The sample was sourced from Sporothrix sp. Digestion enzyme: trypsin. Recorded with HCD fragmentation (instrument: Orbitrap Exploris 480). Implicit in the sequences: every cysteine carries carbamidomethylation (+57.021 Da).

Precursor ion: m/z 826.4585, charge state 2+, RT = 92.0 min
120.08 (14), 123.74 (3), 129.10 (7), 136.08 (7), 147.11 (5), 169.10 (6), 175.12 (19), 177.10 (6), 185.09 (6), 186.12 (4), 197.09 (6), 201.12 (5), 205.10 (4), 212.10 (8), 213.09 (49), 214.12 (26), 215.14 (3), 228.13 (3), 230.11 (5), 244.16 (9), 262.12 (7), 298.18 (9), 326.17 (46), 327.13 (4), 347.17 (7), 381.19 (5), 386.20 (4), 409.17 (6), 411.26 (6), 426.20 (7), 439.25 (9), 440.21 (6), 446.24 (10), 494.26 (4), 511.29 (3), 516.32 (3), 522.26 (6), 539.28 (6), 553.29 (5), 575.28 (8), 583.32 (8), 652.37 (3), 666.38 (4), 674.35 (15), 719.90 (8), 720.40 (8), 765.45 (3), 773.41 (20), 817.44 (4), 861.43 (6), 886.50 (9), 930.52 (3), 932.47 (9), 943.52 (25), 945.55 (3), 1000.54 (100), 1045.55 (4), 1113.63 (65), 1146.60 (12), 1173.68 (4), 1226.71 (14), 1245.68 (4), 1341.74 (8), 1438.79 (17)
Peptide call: VNPDILGGLVVEVGDR, confident, 99%
PTMs: none
Formula: C72H122N20O24
Theoretical neutral mass: 1650.8941 Da
Mass error: +5.1 ppm
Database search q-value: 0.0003
Measured neutral mass: 1650.902 Da
Peak identities: y1 = 175.12; y3 = 347.17; y4 = 446.24; y5 = 575.28; y6 = 674.35; y7 = 773.41; y8 = 886.50; y9 = 943.52; y10 = 1000.54; y11 = 1113.63; y12 = 1226.71; y13 = 1341.74; y14 = 1438.79; y14 2+ = 719.90; b2 = 214.12; b4 = 426.20; b5 = 539.28; b6 = 652.37; b2-NH3 = 197.09; b4-NH3 = 409.17; b5-NH3 = 522.26; a2 = 186.12; a5 = 511.29; internal PD-CO = 185.09; internal NP = 212.10; internal PD = 213.09; internal LGG = 228.13; internal PDI = 326.17; internal NPD = 327.13; internal PDIL = 439.25; internal PDILGG = 553.29; y14 2+ isotope = 720.40
Looks chimeric with: GFGFVTLASEELQQK, charge 2, m/z 827.43; its peaks: y1 = 147.11; b2 = 205.10; b3 = 262.12; y4 = 516.32; y7 = 861.43; y8 = 932.47; y9 = 1045.55; y10 = 1146.60; y11 = 1245.68